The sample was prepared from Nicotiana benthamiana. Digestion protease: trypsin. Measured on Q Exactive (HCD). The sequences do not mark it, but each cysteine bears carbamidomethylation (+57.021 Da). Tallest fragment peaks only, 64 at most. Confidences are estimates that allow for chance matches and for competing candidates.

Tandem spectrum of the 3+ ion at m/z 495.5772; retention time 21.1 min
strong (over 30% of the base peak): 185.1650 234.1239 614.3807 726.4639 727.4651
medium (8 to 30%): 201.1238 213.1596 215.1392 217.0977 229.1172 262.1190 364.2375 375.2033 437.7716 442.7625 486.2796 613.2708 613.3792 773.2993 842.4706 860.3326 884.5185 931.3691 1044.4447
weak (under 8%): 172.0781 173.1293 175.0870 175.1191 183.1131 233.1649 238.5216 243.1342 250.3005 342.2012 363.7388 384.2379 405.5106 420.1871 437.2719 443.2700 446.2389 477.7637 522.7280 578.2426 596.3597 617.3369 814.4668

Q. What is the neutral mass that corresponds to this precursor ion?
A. 1483.710 Da, which is the difference m/z − 1.00728 multiplied by 3.

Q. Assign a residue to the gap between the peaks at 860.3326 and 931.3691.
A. The observed gap, 71.0365, agrees with the residue mass of alanine (A), 71.0371.

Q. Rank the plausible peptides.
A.
1. LVVELASCGDEHR | 0.99

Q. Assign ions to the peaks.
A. 175.12 y1 | 185.17 a2 | 213.16 b2 | 522.73 y9++ | 578.24 y10-H2O++ | 613.27 y5 | 773.30 y6 | 860.33 y7 | 931.37 y8 | 1044.44 y9